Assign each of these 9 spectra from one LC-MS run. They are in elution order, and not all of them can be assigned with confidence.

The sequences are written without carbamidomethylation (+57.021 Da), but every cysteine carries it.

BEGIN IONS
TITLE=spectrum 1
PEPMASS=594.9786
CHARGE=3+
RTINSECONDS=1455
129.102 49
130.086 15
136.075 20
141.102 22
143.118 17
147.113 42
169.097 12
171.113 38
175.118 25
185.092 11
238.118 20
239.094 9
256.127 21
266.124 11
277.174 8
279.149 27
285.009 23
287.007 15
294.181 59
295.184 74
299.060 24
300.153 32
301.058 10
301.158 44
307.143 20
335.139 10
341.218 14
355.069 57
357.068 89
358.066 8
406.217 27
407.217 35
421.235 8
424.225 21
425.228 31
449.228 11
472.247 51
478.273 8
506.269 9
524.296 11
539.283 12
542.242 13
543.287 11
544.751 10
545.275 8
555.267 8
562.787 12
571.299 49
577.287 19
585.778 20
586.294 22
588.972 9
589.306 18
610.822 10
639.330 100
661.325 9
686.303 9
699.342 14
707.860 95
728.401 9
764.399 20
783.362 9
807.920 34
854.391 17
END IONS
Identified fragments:
639.330	y14++
707.860	y15++
571.299	y18+++
807.920	y17++
175.118	y1
141.102	a2
256.127	b3
764.399	y16++
238.118	b3-H2O
589.306	precursor-NH3+++
699.342	y15-NH3++
169.097	b2
610.822	y13++
588.972	precursor-H2O+++
506.269	b5
478.273	a5
545.275	b6-H2O
Putative peptide: APSIHGGSGGR(+14.02)GVSVSSTR
Probability: 30%

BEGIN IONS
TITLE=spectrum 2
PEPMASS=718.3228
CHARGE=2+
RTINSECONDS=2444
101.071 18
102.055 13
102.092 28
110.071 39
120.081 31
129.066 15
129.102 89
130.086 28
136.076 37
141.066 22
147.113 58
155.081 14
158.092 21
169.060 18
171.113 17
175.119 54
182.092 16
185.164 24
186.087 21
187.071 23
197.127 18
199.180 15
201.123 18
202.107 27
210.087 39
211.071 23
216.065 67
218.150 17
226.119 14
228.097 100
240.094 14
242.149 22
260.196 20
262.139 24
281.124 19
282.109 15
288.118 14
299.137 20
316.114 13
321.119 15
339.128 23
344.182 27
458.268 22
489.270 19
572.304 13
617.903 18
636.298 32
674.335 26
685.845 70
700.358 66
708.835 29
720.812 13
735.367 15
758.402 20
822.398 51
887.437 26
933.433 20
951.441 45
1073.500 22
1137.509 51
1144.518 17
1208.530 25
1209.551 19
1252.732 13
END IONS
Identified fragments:
228.097	b2
129.102	y1-H2O
147.113	y1
1137.509	y10
822.398	y7
951.441	y8
210.087	b2-H2O
636.298	y5
130.086	y1-NH3
887.437	y8-CH4SO
1208.530	y11
262.139	y2
339.128	b4-NH3
211.071	b2-NH3
1073.500	y10-CH4SO
758.402	y7-CH4SO
933.433	y8-H2O
299.137	b3
281.124	b3-H2O
489.270	y4
282.109	b3-NH3
735.367	y6
316.114	internal-GEE
102.055	imm E
572.304	y5-CH4SO
Putative peptide: (+42.01)-ANAGEESVM(+15.99)NLDK
Probability: 50%

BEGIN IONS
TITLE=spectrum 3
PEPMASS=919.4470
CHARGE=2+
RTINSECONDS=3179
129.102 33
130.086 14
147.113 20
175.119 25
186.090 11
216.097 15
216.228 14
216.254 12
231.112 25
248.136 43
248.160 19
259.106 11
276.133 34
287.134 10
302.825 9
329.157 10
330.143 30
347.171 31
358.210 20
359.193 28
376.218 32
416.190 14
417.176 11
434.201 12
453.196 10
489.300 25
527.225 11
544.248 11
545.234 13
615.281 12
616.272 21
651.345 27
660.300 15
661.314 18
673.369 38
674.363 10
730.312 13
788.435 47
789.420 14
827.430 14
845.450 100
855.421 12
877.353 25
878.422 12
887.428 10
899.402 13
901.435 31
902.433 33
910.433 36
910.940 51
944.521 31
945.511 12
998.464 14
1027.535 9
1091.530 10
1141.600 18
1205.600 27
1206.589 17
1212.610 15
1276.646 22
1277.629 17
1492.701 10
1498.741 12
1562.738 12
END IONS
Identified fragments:
845.450	y7
910.940	precursor-NH3++
788.435	y6
248.136	a2
673.369	y5-H2O
910.433	precursor-H2O++
276.133	b2
129.102	y1-H2O
376.218	y3
347.171	b3
944.521	y8
330.143	b3-NH3
359.193	y3-NH3
1205.600	y10
877.353	b8-NH3
489.300	y4
1276.646	y11
616.272	b6-NH3
358.210	y3-H2O
147.113	y1
248.160	y2
1141.600	y10-CH4SO
216.097	internal-SQ
130.086	y1-NH3
416.190	b4-H2O
827.430	y7-H2O
545.234	b5-NH3
730.312	b7-NH3
434.201	b4
615.281	b6-H2O
1562.738	y14
855.421	y15++
259.106	b2-NH3
417.176	b4-NH3
544.248	b5-H2O
329.157	b3-H2O
287.134	internal-ASQ
Putative peptide: QFASQANM(+15.99)VGPW(+15.99)IQTK
Probability: 65%
Not ruled out: QFASQANM(+15.99)VGP(+15.99)WIQTK (10%)

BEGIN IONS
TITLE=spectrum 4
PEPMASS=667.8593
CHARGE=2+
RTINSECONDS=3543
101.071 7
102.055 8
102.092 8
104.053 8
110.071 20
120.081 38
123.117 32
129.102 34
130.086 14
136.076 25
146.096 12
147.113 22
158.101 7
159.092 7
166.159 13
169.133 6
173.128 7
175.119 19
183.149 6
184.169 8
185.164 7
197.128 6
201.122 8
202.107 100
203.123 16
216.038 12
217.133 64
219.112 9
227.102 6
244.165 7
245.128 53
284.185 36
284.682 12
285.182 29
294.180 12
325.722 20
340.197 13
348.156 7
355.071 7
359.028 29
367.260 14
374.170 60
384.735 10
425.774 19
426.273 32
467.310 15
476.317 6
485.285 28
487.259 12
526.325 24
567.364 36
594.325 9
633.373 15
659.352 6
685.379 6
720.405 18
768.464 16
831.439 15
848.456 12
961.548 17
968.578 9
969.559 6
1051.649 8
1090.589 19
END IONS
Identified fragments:
217.133	a2
374.170	b3
245.128	b2
120.081	imm F
129.102	y1-H2O
147.113	y1
1090.589	y9
720.405	y6
961.548	y8
831.439	y7-NH3
633.373	y5
130.086	y1-NH3
340.197	internal-PNK
487.259	b4
146.096	a1
294.180	y2
848.456	y7
102.055	imm E
101.071	imm Q
659.352	precursor-NH3++
Putative peptide: (+26.02)-FAELQSPNKFK
Probability: 60%

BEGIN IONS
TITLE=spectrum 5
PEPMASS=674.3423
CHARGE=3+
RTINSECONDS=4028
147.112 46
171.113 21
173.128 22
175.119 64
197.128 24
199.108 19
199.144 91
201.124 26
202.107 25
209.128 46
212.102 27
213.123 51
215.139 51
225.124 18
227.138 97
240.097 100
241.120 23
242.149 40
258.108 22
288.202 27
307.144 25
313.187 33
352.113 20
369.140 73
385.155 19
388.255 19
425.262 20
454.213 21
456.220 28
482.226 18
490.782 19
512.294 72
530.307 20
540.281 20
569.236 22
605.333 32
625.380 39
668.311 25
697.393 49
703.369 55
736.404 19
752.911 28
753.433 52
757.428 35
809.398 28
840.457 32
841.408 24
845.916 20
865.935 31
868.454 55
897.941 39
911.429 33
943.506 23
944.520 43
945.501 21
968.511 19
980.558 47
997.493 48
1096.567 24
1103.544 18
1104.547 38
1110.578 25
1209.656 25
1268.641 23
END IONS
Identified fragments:
227.138	b2
199.144	a2
512.294	y4
175.119	y1
703.369	y12++
868.454	y7
753.433	y6
215.139	internal-TL
997.493	y8
209.128	b2-H2O
242.149	internal-QL
625.380	y5
897.941	y15++
313.187	y5++
911.429	b8
456.220	b8++
809.398	y14-CH4SO++
288.202	y2
201.124	internal-SI
1110.578	y9
841.408	y14++
197.128	internal-TL-H2O
1268.641	y11
173.128	internal-SI-CO
425.262	y3
736.404	y6-NH3
Putative peptide: (+26.02)-ISIEM(+15.99)HGTLEDQLSHLR
Probability: 85%

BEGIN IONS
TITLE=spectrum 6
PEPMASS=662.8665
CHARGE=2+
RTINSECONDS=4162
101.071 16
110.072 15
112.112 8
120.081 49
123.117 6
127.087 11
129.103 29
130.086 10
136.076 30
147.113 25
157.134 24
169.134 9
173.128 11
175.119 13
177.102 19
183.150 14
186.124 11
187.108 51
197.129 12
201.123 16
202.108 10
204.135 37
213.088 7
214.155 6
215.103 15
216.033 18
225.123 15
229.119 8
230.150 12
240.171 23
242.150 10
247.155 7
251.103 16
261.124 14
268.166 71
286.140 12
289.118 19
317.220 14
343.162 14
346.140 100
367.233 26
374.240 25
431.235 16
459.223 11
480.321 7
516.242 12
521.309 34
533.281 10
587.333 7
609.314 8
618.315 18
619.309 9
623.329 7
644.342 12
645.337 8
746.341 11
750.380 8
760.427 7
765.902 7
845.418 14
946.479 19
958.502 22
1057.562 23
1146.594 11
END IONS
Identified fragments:
268.166	b2
120.081	imm F
129.103	y1-H2O
367.233	b3
147.113	y1
240.171	a2
1057.562	y9
958.502	y8
101.071	imm Q
431.235	y3
110.072	imm H
845.418	y7
746.341	y6
130.086	y1-NH3
112.112	a1
480.321	b4
Putative peptide: (+26.02)-IQVLVEADHFK
Probability: 85%

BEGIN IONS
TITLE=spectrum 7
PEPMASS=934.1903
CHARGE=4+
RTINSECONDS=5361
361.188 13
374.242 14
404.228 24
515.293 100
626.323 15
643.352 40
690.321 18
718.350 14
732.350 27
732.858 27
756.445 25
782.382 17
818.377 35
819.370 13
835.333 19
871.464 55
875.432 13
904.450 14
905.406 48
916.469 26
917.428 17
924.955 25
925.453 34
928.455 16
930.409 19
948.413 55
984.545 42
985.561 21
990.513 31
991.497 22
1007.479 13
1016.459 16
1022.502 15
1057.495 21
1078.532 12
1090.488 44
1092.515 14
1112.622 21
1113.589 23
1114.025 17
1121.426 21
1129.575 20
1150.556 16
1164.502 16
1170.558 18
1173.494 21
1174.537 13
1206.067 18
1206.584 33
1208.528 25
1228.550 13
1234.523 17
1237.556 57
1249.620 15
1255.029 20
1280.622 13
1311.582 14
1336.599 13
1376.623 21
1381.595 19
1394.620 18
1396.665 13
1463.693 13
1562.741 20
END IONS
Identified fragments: no ion series assigned
Putative peptide: no peptide assigned

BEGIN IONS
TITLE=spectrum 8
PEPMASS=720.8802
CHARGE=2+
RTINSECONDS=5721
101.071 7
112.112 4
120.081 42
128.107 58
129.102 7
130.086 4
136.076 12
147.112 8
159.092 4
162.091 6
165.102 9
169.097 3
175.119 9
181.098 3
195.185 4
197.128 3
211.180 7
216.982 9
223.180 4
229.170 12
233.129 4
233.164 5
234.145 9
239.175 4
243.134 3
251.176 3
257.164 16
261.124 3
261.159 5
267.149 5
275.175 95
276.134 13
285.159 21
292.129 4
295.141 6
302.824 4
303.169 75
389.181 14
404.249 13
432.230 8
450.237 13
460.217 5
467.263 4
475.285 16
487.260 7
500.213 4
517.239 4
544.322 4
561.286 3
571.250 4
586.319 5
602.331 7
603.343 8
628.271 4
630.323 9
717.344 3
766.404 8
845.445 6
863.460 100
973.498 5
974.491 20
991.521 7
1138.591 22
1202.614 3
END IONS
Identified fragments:
863.460	y8
275.175	a2
303.169	b2
128.107	a1
120.081	imm F
1138.591	y10
285.159	b2-H2O
974.491	y9-NH3
475.285	y5
389.181	internal-QPY
404.249	y4
276.134	internal-FQ
450.237	b3
136.076	imm Y
630.323	internal-PYQAGL
234.145	y2
147.112	y1
432.230	y8++
603.343	y6
766.404	y7
129.102	y1-H2O
101.071	imm Q
991.521	y9
487.260	y9-H2O++
295.141	internal-FF
845.445	y8-H2O
267.149	internal-FF-CO
586.319	y6-NH3
460.217	internal-PYQA
517.239	internal-QPYQ
130.086	y1-NH3
233.129	internal-PY-CO
292.129	internal-YQ
261.124	internal-PY
561.286	y10-NH3++
Putative peptide: (+42.01)-LFFQPYQAGLSK
Probability: 85%
Molecular formula: C70H101N15O18

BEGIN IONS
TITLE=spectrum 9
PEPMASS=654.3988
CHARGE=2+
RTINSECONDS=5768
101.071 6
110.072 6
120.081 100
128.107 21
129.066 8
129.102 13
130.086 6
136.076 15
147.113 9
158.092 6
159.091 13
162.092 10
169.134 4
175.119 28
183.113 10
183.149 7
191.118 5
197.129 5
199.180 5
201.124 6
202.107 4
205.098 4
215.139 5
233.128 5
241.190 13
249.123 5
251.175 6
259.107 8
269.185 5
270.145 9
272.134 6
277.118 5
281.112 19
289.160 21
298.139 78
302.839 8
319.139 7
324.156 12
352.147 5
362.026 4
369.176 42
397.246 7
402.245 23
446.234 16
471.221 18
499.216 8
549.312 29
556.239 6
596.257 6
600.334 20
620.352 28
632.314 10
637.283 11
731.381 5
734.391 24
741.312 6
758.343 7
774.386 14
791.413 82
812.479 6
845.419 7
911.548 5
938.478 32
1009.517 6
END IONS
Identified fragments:
128.107	a1
600.334	y5
241.190	a2
129.102	y1-H2O
147.113	y1
397.246	b3
130.086	y1-NH3
101.071	imm Q
812.479	y7
251.175	b2-H2O
269.185	b2
911.548	y8
Putative peptide: (+42.01)-LLQVLVPQVEK
Probability: 35%

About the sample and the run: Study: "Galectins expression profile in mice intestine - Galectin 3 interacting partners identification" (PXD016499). In terms of species, the sample is from Mus musculus. Conditions of this sample: strain: C57BL/6; material: jejunum enterocytes. Proteins were digested with trypsin. The data were collected using HCD fragmentation.